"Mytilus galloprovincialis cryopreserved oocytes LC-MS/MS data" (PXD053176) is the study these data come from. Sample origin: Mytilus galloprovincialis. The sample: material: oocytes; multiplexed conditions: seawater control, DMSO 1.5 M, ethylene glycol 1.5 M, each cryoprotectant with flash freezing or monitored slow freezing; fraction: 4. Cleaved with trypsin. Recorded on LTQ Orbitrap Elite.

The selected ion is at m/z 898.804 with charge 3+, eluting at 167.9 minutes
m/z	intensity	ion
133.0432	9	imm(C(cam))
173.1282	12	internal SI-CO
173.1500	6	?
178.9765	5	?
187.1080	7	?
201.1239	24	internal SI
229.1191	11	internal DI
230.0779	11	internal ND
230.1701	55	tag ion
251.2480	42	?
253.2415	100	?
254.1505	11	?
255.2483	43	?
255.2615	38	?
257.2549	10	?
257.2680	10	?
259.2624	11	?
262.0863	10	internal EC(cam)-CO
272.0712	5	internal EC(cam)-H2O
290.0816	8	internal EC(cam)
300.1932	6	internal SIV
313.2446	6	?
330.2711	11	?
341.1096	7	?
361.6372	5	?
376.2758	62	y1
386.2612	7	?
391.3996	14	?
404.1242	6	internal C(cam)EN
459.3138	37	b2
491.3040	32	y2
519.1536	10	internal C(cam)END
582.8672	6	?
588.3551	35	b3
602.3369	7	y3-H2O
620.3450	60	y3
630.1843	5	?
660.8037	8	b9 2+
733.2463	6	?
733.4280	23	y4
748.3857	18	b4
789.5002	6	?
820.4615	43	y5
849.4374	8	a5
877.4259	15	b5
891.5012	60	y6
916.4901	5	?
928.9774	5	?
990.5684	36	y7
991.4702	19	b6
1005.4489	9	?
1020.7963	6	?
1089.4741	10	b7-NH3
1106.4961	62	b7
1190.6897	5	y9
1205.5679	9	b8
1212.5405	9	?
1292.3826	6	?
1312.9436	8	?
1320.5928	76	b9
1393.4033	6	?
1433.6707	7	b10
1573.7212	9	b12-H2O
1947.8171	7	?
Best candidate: TK(tmt)EC(cam)ENDVDIASIVASIEDK(tmt) - 99%
Chemical formula: C108[13C]8H194N26[15N]2O42S | Theoretical neutral mass: 2693.3835 Da | Neutral mass: 2693.390 Da | Order not fixed by the main ion series: T1-K2, S12-I13